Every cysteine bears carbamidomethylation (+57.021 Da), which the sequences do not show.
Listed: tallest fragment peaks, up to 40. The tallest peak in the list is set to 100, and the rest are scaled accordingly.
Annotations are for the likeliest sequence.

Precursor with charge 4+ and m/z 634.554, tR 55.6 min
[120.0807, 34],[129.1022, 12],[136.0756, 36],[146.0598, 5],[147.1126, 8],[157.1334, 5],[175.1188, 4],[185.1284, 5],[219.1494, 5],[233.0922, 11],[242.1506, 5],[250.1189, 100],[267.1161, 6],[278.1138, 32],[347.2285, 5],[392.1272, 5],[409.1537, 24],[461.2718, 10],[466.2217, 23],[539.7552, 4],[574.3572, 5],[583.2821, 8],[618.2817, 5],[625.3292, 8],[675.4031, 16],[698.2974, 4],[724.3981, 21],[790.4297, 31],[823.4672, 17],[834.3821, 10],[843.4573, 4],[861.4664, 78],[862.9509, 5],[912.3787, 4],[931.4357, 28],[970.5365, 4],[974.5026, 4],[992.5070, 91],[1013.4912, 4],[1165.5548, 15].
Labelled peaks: 175.1188 -> y1; 862.9509 -> y14 2+; 1013.4912 -> y17 2+; 834.3821 -> b15 2+; 136.0756 -> immonium Y
Plausible peptides:
  TGYSTDADTLEELRDQHSIVER (prob. 0.60)
Precursor neutral mass: 2534.187 Da

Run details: Digestion enzyme: trypsin. Precursors were fragmented using HCD; instrument: Orbitrap Exploris 480.